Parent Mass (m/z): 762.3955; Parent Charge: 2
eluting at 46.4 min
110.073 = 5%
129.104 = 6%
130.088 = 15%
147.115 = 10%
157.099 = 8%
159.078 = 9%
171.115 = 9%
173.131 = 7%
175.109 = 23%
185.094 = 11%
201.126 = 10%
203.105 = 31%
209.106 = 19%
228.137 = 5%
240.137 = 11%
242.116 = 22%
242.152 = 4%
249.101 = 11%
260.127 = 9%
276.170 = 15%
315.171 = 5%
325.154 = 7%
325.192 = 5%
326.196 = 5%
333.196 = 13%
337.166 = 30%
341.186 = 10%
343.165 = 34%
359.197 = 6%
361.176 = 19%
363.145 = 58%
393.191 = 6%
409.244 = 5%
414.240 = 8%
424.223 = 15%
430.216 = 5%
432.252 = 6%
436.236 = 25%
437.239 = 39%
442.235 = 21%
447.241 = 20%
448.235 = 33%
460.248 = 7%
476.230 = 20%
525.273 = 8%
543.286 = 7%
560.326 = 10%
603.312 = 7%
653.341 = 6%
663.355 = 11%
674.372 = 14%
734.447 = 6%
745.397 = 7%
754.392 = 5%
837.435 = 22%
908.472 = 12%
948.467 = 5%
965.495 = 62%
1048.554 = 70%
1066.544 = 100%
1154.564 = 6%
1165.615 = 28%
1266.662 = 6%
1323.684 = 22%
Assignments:
276.17  y(2) +TR
1048.55  y(9)
249.10  b(2) +(pyro)-QH
363.15  b(3) +N
476.23  b(4) +I
448.24  a(4)
110.07  immonium H
Candidates:
  (pyro)-QHNIPGLYQVDTR (prob. 0.90)
Calculated monoisotopic mass: 1522.7528 Da | Error: +15.5 ppm | Intensity explained: 20% | Bonds covered: 4 of 12
Probable co-eluting peptide: TTGTVTGAYNLNWK, 2+, precursor 763.39. Ions: y(1) 147.12, b(2) 203.11, b(3) 260.13, y(2) 333.20, b(4) 361.18, y(3) 447.24, b(5) 460.25, y(4) 560.33, y(5) 674.37, y(6) 837.44, y(7) 908.47, y(8) 965.50, y(9) 1066.54, y(10) 1165.62, y(11) 1266.66, y(12) 1323.68

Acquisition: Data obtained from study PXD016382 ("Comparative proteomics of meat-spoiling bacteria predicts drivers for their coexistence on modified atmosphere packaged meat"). Sample details: material: bacterial cells; medium: meat simulation medium; time: exponential growth phase. The digestion used trypsin. Instrument: Q Exactive HF-X; fragmentation: HCD.